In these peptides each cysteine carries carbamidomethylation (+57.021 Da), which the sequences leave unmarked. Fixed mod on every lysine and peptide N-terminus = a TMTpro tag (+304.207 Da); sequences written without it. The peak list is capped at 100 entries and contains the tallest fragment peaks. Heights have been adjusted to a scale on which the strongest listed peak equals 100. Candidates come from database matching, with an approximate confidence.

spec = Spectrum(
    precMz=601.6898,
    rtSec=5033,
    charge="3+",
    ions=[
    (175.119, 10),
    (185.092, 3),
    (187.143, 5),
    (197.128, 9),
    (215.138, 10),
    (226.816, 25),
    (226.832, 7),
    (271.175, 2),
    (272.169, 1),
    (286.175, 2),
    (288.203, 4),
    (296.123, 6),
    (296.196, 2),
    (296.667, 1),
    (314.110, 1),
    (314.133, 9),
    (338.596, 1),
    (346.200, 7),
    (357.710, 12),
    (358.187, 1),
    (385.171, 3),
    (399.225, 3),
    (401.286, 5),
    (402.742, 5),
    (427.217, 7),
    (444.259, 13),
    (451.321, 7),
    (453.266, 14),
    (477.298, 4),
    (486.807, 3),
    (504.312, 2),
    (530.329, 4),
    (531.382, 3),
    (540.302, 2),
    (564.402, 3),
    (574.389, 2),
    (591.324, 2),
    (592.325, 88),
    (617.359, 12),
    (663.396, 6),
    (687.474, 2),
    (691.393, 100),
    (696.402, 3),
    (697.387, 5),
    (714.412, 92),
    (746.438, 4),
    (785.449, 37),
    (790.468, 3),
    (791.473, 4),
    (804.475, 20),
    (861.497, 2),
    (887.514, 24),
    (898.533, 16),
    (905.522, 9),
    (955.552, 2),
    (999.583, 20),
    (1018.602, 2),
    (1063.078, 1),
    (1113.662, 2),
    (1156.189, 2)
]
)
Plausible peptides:
#1 TADVITLAPSEILR: 99%
Calculated mass: 1802.0474 Da; Mass error: +0.1 ppm; Backbone bonds with an ion: 12 of 13; Protein match: Putative cAMP-dependent protein kinase (Bd1502, Q6MMX0); Protein's organism: Bdellovibrio bacteriovorus
Labelled peaks: 175.119 = y1; 185.092 = int PS; 187.143 = int IT-CO; 197.128 = int IT-H2O; 215.138 = int IT; 271.175 = y2-NH3; 286.175 = int TLA; 288.203 = y2; 296.123 = int PSE-H2O; 314.133 = int PSE; 357.710 = y6++; 385.171 = int APSE; 399.225 = int ADVI; 401.286 = y3; 427.217 = int PSEI; 477.298 = b2; 530.329 = y4; 540.302 = int PSEIL; 592.325 = b3; 617.359 = y5; 663.396 = a4; 691.393 = b4; 696.402 = y6-H2O; 697.387 = y6-NH3; 714.412 = y6; 785.449 = y7; 804.475 = b5; 887.514 = b6-H2O; 898.533 = y8; 905.522 = b6; 999.583 = y9; 1018.602 = b7

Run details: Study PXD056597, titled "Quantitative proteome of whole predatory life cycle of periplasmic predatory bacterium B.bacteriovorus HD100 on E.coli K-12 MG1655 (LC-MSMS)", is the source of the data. Sampled organism(s): Bdellovibrio bacteriovorus HD100. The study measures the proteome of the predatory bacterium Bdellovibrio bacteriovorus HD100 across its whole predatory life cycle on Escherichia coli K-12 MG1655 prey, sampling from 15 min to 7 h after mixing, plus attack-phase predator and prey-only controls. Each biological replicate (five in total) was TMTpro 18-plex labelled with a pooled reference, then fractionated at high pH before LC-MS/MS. Cell pellets boiled in SDS/DTT, SP3 cleanup, trypsin digestion, TMTpro 18-plex labelling with pooled reference, high-pH reversed-phase prefractionation into 9 pools, nano-LC C18 DDA on Orbitrap with HCD. Sample conditions: strain: HD100 and K-12 MG1655; material: cell pellet; genotype: wild type; medium: Ca/HEPES buffer. Digestion was done with trypsin. These spectra were measured on Orbitrap Fusion Lumos.